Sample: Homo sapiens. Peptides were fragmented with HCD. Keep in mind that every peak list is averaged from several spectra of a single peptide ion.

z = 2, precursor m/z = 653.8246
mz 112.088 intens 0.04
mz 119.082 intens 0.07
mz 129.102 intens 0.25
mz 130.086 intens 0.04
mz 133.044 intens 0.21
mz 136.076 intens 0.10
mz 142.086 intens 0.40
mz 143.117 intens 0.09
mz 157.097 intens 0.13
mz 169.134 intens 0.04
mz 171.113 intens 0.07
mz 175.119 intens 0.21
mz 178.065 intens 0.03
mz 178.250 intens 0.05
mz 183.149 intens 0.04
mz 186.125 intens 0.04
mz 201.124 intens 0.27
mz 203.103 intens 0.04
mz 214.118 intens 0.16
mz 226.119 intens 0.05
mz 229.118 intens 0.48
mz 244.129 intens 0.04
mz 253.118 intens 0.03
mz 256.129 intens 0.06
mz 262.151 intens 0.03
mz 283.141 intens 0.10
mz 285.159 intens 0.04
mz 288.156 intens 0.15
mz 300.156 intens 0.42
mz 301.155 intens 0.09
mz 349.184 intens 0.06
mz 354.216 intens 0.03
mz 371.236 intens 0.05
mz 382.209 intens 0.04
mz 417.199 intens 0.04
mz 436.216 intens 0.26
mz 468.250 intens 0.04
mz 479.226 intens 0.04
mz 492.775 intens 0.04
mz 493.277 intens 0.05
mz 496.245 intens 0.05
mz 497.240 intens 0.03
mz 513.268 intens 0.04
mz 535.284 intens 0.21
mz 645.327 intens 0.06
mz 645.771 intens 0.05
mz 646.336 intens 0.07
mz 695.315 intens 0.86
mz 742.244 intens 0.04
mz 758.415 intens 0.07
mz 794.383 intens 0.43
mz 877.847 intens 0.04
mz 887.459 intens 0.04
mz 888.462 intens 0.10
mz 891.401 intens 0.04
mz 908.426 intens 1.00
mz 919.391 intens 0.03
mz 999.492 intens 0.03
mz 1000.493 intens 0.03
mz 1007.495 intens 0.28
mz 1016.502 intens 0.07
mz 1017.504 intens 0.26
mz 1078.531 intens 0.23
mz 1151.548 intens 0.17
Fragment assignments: [(175.119, "y1+"), (262.151, "y2+"), (349.184, "y3+"), (436.216, "y4+"), (535.284, "y5+"), (695.315, "y6+"), (794.383, "y7+"), (908.426, "y8+"), (1007.495, "y9+"), (1078.531, "y10+"), (229.118, "b2+"), (300.156, "b3+"), (513.268, "b5+"), (891.401, "y8-NH3+"), (496.245, "b5-NH3+"), (201.124, "a2+"), (143.117, "internal-AV-CO"), (171.113, "internal-AV"), (186.125, "internal-VN-CO"), (214.118, "internal-VN"), (285.159, "internal-AVN"), (112.088, "imm. R-NH3"), (133.044, "imm. C(cam)"), (301.155, "b3+ 13C"), (497.240, "b5-NH3+ 13C")]
Rank 1: VEAVNVC[+57.0215]VSSSR
Probability: 0.99
Theoretical neutral mass: 1305.6347 Da; From protein: Keratin, type II cuticular Hb3 (KRT83, P78385); Position in protein: 426-437; Organism: Homo sapiens